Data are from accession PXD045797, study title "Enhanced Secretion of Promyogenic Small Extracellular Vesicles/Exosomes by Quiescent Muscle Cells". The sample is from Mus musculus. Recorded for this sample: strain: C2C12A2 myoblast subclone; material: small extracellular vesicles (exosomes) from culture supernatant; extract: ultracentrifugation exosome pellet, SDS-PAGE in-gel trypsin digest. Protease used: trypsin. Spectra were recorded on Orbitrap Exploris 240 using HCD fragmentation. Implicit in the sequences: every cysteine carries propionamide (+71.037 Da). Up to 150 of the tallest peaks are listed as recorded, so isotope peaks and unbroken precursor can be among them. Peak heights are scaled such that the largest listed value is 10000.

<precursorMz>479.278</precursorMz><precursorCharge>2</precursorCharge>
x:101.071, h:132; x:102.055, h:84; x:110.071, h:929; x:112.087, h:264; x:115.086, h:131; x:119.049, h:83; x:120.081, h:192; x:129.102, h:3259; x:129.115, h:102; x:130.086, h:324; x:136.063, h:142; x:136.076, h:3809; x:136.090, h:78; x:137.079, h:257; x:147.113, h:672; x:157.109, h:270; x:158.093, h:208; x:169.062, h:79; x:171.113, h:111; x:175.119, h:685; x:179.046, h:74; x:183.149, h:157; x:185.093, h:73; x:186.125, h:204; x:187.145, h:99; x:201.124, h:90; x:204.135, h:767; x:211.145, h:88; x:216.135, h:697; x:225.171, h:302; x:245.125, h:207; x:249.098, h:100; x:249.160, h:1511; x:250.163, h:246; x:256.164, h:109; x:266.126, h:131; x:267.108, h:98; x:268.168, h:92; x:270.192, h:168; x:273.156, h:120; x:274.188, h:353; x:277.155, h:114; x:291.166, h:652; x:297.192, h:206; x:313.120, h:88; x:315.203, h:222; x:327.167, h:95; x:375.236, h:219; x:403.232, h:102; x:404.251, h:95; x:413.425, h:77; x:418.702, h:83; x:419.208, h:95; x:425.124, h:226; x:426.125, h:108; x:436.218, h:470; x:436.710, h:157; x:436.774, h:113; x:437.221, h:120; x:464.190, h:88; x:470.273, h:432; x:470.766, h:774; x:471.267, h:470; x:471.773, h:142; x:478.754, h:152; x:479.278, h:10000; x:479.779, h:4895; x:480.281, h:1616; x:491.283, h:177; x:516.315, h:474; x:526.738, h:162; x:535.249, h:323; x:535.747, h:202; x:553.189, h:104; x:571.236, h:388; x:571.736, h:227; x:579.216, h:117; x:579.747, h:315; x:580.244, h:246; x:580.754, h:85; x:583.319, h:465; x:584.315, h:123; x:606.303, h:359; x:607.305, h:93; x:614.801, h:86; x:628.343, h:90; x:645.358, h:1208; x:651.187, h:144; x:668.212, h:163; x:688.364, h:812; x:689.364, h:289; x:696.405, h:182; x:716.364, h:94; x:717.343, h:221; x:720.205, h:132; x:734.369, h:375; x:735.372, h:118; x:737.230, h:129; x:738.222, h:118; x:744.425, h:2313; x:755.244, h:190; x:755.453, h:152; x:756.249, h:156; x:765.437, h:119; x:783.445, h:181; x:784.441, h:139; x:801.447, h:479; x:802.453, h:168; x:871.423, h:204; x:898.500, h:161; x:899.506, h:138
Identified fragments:
m/z 175.119: y1+ +R
m/z 375.236: y3+ +LS
m/z 688.364: y6+ +PSE
m/z 801.447: y7+ +L
m/z 270.192: b2+ +RL
m/z 583.319: b5+ +PSE
m/z 696.405: b6+ +L
m/z 157.109: y1-H2O+
m/z 158.093: y1-NH3+
m/z 245.125: y2-NH3+
m/z 129.115: a1+
m/z 470.273: parent-H2O++
m/z 470.766: parent-NH3++
m/z 479.278: parent++
m/z 102.055: imm. E
m/z 112.087: imm. R-NH3
m/z 471.267: parent-NH3++ isotope
m/z 471.773: parent-NH3++ 2nd isotope
m/z 479.779: parent++ isotope
m/z 480.281: parent++ 2nd isotope
m/z 689.364: y6+ isotope
m/z 802.453: y7+ isotope
Top candidate: RLPSELSR, very high, 98%
Modifications: none; Monoisotopic mass: 956.5403 Da; Bond coverage: 5 of 7; Protein match: Cytokine receptor-like factor 1 (Crlf1, Q9JM58); Neutral mass: 956.541 Da; Residues the ladder does not order: P3-E5